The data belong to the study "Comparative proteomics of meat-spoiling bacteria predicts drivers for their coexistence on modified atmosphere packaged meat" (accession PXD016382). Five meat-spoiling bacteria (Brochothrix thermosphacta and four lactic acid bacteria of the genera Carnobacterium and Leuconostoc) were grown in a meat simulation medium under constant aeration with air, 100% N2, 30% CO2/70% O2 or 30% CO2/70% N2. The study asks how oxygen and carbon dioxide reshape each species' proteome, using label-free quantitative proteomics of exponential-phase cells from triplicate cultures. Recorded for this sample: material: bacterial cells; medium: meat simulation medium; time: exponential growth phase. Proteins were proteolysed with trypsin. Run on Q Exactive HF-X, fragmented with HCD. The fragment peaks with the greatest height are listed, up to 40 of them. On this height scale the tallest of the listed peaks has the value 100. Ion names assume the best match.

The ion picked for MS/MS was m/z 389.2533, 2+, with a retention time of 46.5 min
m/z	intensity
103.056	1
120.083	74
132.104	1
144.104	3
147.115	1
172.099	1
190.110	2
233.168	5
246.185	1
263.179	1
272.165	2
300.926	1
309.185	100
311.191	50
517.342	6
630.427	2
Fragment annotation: y1 = 147.115, y2 = 246.185, y5 = 517.342, y6 = 630.427, a2 = 233.168, immonium F = 120.083
Assignment: FLSLAVK
Confidence: very strong
Competing matches: -
PTMs: none
Formula: C38H64N8O9
Monoisotopic mass: 776.4796 Da
Mass error: +16.0 ppm
Share of listed intensity explained: 36%
Bond coverage: 4 of 6